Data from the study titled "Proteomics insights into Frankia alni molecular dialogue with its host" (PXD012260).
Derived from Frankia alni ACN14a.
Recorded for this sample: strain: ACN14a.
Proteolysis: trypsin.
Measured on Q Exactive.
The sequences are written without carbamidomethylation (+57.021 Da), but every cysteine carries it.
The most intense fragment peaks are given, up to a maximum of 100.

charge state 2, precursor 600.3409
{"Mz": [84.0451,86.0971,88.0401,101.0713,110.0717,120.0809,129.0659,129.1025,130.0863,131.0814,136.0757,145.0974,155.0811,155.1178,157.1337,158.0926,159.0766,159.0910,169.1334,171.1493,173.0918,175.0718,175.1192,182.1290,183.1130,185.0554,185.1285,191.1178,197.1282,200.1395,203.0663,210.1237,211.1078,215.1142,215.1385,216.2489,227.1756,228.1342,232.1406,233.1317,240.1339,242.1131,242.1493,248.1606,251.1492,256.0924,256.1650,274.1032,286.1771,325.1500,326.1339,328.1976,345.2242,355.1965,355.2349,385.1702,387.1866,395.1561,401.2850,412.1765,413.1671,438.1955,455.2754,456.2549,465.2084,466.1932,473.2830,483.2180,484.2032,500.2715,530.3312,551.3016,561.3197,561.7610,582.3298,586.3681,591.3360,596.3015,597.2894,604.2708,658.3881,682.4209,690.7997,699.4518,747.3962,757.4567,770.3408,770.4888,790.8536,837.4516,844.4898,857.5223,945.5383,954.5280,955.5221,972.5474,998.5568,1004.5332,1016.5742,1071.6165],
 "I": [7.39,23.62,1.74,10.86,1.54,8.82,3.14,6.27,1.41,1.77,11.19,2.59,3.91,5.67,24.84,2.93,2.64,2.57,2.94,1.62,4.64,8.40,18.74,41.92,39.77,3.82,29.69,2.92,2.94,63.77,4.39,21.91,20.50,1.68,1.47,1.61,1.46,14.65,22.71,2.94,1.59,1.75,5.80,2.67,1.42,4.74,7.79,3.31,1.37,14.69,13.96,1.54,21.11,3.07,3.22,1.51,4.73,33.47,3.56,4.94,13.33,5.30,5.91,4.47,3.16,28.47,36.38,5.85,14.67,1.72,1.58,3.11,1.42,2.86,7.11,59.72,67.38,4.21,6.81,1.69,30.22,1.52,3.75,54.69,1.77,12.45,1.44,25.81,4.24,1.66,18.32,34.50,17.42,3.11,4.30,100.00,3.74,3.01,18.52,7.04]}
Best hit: QVDSALLQIGR (confidence 99%)
Chemical formula: C51H90N16O17
Mass error: +0.2 ppm
Explained intensity: 68%
Source protein: Pyruvate kinase (pykA, Q0RH54)
Location: 430-440
Organism: Frankia alni
Neutral mass: 1198.667 Da
Order taken from the database: none
Peak labels: 84.0451 Imm-Q-17, 86.0971 Imm-L/I, 88.0401 Imm-D, 101.0713 a1, 131.0814 internal-SA-28, 157.1337 internal-AL-28, 158.0926 y1-17, 159.0766 internal-SA, 175.0718 internal-DS-28, 175.1192 y1, 185.0554 internal-DS-18, 185.1285 internal-AL, 200.1395 a2, 203.0663 internal-DS, 210.1237 b2-18, 211.1078 b2-17, 215.1142 y2-17, 227.1756 internal-LL, 228.1342 b2, 232.1406 y2, 242.1493 internal-LQ, 256.0924 internal-DSA-18, 274.1032 internal-DSA, 325.1500 b3-18, 326.1339 b3-17, 328.1976 y3-17, 345.2242 y3, 355.2349 internal-LLQ, 387.1866 internal-DSAL, 413.1671 b4-17, 455.2754 y4-18, 456.2549 y4-17, 473.2830 y4, 483.2180 b5-18, 484.2032 b5-17, 586.3681 y5, 591.3360 parent-18^2, 596.3015 b6-18, 597.2894 b6-17, 682.4209 y6-17, 699.4518 y6, 770.4888 y7, 837.4516 b8-18, 857.5223 y8, 955.5221 y9-17, 972.5474 y9, 1071.6165 y10